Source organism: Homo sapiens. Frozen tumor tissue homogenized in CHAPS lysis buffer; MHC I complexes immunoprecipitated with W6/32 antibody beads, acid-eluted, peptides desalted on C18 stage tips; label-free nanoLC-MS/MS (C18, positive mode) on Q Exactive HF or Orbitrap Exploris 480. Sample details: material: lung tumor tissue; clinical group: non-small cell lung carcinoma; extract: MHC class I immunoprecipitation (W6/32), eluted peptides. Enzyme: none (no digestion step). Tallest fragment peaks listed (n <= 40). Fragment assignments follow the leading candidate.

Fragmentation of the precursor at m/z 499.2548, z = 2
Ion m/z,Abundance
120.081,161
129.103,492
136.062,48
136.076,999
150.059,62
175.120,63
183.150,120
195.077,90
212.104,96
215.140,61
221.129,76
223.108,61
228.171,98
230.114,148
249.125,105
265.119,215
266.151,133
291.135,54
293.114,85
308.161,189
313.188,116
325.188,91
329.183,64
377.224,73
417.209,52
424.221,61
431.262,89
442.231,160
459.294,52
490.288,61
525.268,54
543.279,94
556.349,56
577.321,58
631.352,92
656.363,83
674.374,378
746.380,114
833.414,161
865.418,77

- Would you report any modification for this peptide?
  No reportable modification.

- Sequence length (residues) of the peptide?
  The peptide has 8 residues.

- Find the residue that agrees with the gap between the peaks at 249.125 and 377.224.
  Difference 128.099, in line with lysine (K) (residue mass 128.095).

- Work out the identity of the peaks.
  150.059	y1+ +M
249.125	y2+ +V
377.224	y3+ +K
293.114	b2+ +YE
265.119	a2+
329.183	int(TQV)
136.076	imm Y

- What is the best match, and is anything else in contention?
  {"YETQVKVM": 0.90}

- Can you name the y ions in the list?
  y1, y2 and y3.

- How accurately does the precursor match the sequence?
  Theoretical m/z = 499.2548, thus error = 0.0 ppm.